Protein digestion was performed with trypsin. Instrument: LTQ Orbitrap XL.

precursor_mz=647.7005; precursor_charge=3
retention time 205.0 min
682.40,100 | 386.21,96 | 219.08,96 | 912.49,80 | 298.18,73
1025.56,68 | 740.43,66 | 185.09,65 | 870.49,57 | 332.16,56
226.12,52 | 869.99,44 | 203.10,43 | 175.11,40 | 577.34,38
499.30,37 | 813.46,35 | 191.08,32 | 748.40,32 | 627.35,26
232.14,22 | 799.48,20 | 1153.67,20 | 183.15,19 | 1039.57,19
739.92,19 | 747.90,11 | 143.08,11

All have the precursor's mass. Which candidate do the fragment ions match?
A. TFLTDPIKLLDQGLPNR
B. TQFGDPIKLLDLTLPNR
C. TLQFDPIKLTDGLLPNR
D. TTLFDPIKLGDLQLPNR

D.

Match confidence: 0.99
Fragment ions: a2 at 175.11 | b2-H2O at 185.09 | b2 at 203.10 | b3-H2O at 298.18 | y3 at 386.21 | y4 at 499.30 | y10++ at 577.34 | y5 at 627.35 | y12++ at 682.40 | y13++ at 739.92 | y6 at 740.43 | y14++ at 813.46 | y15++ at 869.99 | y15++ isotope at 870.49 | y8 at 912.49 | y9 at 1025.56 | y10 at 1153.67